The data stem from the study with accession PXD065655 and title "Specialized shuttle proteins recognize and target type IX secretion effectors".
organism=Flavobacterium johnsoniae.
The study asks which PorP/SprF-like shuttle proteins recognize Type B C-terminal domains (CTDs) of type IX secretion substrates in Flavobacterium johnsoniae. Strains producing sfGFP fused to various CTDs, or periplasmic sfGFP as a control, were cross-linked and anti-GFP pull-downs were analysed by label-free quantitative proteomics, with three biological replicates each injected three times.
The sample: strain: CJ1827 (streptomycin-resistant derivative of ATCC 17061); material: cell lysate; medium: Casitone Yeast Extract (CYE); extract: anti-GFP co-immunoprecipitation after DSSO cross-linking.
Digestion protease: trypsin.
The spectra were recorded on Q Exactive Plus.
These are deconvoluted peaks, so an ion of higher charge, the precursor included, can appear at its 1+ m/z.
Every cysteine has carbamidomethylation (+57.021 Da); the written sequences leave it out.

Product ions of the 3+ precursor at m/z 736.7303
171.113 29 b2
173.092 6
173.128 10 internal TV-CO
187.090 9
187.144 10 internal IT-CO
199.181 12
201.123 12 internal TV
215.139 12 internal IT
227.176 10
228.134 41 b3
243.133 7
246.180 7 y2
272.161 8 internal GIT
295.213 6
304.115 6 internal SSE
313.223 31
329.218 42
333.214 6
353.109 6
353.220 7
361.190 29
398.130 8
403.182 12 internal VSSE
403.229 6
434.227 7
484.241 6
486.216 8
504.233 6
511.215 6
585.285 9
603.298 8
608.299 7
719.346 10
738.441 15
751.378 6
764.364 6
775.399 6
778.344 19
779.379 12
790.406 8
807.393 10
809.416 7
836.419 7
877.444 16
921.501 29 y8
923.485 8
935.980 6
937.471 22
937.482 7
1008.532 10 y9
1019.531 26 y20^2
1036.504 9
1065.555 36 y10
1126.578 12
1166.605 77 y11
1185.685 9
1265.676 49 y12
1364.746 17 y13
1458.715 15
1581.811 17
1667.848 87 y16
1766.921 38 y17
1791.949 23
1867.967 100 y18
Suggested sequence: GLGITVSSEVVTGSPDKSTFVK
Certainty: 0.99
Error: +0.2 ppm | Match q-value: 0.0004 | Taxon: Flavobacterium johnsoniae